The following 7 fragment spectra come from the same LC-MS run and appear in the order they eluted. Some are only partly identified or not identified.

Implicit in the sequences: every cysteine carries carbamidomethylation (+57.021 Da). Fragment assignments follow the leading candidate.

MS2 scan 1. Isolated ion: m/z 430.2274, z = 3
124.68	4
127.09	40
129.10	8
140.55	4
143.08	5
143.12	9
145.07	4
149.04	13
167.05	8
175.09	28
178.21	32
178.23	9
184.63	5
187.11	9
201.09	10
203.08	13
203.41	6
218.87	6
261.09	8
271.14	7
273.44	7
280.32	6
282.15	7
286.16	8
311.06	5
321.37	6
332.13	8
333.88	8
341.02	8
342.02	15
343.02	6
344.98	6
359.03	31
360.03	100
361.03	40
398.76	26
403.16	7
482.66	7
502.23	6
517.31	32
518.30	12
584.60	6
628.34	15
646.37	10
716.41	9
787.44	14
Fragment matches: 129.10 is y(1)-H2O+, 175.09 is a(2)+, 203.08 is b(2)+, 271.14 is AAQ internal, 332.13 is b(3)+, 403.16 is b(4)+, 502.23 is b(5)+, 517.31 is y(4)+, 628.34 is y(5)-NH3+, 716.41 is y(6)+, 787.44 is y(7)+
Match: AMEAVAAQGK[GG]AK (95%) or AMEAVAAQGKAK[GG] (5%)
Mods: a diglycine remnant of ubiquitin on K10 | Monoisotopic mass: 1287.6605 Da | Precursor error: -0.1 ppm | Matched intensity: 23% | Precursor neutral mass: 1287.660 Da

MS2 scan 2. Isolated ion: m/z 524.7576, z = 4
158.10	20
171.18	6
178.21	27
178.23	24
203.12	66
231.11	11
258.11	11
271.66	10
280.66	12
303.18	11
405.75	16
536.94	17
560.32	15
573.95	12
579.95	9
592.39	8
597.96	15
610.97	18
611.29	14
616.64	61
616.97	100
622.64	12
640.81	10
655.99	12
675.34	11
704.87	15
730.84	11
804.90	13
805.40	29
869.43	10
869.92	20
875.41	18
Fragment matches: 203.12 is a(2)+, 231.11 is b(2)+, 271.66 is y(4)-H2O++, 280.66 is y(4)++, 303.18 is y(2)+, 536.94 is y(12)+++, 560.32 is y(4)+, 579.95 is y(13)+++, 611.29 is b(9)++, 622.64 is y(14)+++, 640.81 is y(9)++, 675.34 is y(5)+, 704.87 is y(10)++, 804.90 is y(12)++, 869.43 is y(13)++, 869.92 is y(13)++ isotope, 875.41 is y(7)+
Match: MVQEAEKYK[GG]AEDEKQR (65%) or MVQEAEK[GG]YKAEDEKQR (30%)
Protein: Heat shock cognate 71 kDa protein (HSPA8, P11142) | Organism: Homo sapiens | Precursor neutral mass: 2095.001 Da

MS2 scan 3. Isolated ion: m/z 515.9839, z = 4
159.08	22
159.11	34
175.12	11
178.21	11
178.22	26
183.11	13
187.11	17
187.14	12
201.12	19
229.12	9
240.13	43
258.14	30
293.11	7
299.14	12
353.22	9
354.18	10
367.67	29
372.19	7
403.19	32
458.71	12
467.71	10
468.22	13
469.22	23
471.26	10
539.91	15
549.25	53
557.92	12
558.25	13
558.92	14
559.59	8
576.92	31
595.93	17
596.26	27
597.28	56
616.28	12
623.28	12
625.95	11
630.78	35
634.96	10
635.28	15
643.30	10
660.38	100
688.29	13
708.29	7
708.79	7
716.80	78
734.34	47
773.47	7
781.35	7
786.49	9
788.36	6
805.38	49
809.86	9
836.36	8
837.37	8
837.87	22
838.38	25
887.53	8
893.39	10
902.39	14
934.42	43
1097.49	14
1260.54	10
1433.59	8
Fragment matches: 159.08 is b(2)+, 159.11 is SV-CO internal, 175.12 is y(1)+, 187.11 is SV internal, 201.12 is VE-CO internal, 229.12 is VE internal, 240.13 is b(3)-H2O+, 258.14 is b(3)+, 293.11 is YE internal, 354.18 is EK[GG]-H2O internal, 367.67 is y(5)++, 372.19 is EK[GG] internal, 403.19 is y(6)++, 458.71 is y(7)-H2O++, 467.71 is y(7)++, 469.22 is y(3)+, 471.26 is VEK[GG] internal, 549.25 is y(8)++, 558.92 is y(12)+++, 597.28 is y(4)+, 630.78 is y(9)++, 634.96 is y(14)+++, 688.29 is y(10)++, 708.29 is y(11)-NH3++, 708.79 is y(11)-NH3++ isotope, 716.80 is y(11)++, 734.34 is y(5)+, 788.36 is y(6)-NH3+, 805.38 is y(6)+, 837.87 is y(12)++, 838.38 is y(12)++ isotope, 893.39 is y(13)-H2O++, 902.39 is y(13)++, 934.42 is y(7)+, 1097.49 is y(8)+, 1260.54 is y(9)+
Match: ASVEK[GG]GDYYEAHQMYR (99%)
Mods: a diglycine remnant of ubiquitin on K5 | Monoisotopic mass: 2059.9058 Da | Precursor error: +0.3 ppm | Matched intensity: 66% | Protein: Golgi to ER traffic protein 4 homolog (GET4, Q7L5D6) | Organism: Homo sapiens | Precursor neutral mass: 2059.906 Da

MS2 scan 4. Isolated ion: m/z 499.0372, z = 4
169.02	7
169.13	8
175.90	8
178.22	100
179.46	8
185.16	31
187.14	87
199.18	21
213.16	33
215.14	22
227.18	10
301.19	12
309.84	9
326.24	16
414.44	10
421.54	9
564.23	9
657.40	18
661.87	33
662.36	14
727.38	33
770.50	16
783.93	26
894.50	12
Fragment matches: 185.16 is LV-CO internal, 187.14 is a(2)+, 199.18 is LL-CO internal, 213.16 is LV internal, 215.14 is b(2)+, 227.18 is LL internal, 301.19 is y(6)++, 326.24 is LVL internal, 661.87 is y(12)++, 727.38 is y(13)++, 783.93 is y(14)++
Match: TLVLLMGK[GG]EGVHGGLINK (65%) or TLVLLMGKEGVHGGLINK[GG] (25%)
Protein: Profilin-1 (PFN1, P07737) | Organism: Homo sapiens | Precursor neutral mass: 1992.120 Da

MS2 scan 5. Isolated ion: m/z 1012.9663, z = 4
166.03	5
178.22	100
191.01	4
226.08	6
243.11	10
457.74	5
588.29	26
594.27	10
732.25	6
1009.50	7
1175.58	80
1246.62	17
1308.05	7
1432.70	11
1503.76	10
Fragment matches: 226.08 is b(2)-NH3+, 243.11 is b(2)+, 588.29 is y(11)++, 594.27 is y(5)+, 732.25 is b(6)-NH3+, 1175.58 is y(11)+, 1246.62 is y(12)+, 1432.70 is y(13)+
Match: NQDDFECVTTLEGHENEVK[GG]SVAWAPSGNLLATCSR (60%)
Precursor neutral mass: 4047.836 Da

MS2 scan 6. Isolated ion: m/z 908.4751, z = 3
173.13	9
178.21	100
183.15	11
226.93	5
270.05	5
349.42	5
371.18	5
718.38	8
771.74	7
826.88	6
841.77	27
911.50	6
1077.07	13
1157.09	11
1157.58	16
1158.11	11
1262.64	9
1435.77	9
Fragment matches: 173.13 is a(2)+, 371.18 is PIC internal, 718.38 is y(12)++, 841.77 is y(20)+++, 911.50 is y(7)+, 1077.07 is y(17)++, 1157.09 is y(18)++, 1435.77 is y(12)+
Match: SIPICTLK[GG]NFPNAIEHTLQWAR (60%)
Precursor neutral mass: 2722.403 Da

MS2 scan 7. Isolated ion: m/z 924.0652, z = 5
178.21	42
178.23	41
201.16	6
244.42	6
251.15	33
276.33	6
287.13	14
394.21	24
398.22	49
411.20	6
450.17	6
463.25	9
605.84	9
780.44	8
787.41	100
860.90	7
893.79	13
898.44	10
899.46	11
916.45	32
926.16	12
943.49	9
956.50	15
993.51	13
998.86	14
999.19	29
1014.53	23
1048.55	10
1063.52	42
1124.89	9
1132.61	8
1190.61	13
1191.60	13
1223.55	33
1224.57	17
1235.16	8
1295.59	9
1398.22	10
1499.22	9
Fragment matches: 251.15 is b(2)+, 287.13 is TNA internal, 394.21 is y(7)++, 398.22 is b(3)+, 411.20 is PANQ internal, 463.25 is b(8)-H2O++, 605.84 is b(11)++, 780.44 is b(7)+, 787.41 is y(7)+, 898.44 is y(23)+++, 916.45 is y(8)+, 943.49 is b(8)+, 998.86 is b(26)+++, 999.19 is b(26)+++ isotope, 1014.53 is b(9)+, 1063.52 is y(9)+, 1223.55 is y(10)+
Match: IHFPLATYAPVISAEK[GG]AYHEQLTVAEITNACFEPANQMVK (90%)
Mods: a diglycine remnant of ubiquitin on K16 | Monoisotopic mass: 4615.2880 Da | Precursor error: +0.4 ppm | Matched intensity: 61% | Protein: Tubulin alpha-1C chain (TUBA1C, Q9BQE3) | Organism: Homo sapiens | Precursor neutral mass: 4615.290 Da

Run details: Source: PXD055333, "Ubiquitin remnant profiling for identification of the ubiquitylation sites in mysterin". The sample was obtained from Homo sapiens. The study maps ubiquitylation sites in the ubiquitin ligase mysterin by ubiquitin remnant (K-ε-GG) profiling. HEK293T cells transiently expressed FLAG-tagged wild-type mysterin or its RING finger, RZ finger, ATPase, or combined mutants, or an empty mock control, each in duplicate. Sample conditions: strain: HEK293T; material: cells; genotype: mysterin ATPase mutant (K2426A/K2775A) overexpression; extract: K-ε-GG ubiquitin remnant peptide enrichment. enzyme=trypsin. Precursors were fragmented using HCD; instrument: Orbitrap Fusion Lumos.